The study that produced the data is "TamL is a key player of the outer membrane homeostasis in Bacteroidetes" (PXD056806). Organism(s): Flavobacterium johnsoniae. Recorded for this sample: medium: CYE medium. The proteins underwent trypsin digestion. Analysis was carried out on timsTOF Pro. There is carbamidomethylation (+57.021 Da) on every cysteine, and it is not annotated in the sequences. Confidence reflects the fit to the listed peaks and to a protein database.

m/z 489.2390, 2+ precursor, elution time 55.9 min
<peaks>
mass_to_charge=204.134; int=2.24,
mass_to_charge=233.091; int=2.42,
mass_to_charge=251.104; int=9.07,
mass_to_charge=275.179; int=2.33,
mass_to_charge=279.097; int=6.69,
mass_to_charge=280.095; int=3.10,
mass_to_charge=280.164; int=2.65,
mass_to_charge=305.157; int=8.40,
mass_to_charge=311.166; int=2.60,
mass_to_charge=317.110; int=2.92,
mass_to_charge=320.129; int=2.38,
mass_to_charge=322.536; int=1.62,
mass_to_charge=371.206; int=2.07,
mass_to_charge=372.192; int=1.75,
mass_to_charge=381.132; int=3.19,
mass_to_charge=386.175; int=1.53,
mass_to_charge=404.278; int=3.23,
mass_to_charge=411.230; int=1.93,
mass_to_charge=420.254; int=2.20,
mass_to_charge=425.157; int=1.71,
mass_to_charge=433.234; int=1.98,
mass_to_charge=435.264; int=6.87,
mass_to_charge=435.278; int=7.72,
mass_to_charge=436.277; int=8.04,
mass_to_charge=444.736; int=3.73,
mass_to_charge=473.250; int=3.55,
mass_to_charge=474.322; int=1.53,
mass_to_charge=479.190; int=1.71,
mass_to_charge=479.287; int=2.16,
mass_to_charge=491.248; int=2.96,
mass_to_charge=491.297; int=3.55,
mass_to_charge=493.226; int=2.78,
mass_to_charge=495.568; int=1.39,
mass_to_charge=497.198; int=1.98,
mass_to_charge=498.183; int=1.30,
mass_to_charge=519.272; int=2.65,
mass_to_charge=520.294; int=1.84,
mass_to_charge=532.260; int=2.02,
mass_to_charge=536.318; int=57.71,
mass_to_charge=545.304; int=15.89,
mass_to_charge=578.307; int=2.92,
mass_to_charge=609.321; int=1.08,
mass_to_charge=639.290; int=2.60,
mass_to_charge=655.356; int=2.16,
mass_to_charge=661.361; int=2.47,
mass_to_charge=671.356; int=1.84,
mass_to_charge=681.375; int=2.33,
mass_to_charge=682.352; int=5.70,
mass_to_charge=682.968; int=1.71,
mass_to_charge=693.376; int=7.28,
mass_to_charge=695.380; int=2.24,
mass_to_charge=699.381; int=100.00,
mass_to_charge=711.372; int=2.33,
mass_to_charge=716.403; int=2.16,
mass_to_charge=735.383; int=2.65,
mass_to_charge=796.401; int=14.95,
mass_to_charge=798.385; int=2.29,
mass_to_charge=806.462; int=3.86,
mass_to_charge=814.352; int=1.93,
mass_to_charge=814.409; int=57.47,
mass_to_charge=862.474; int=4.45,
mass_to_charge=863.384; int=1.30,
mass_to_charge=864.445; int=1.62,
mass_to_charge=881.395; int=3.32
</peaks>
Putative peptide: YDYTLFR (0.99)
PTMs: none | Formula: C47H64N10O13 | Calculated mass: 976.4654 Da | Precursor mass error: -2.0 ppm | Matched intensity: 62% | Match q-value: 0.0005 | Protein's organism: Flavobacterium johnsoniae | Precursor neutral mass: 976.463 Da
Peak labels: y_4 at 536.318, y_5 at 699.381, y_6 at 814.409, b_2 at 279.097, y_2-NH3 at 305.157, y_5-H2O at 681.375, y_5-NH3 at 682.352, y_6-H2O at 796.401, a_2 at 251.104, internal DYTL at 493.226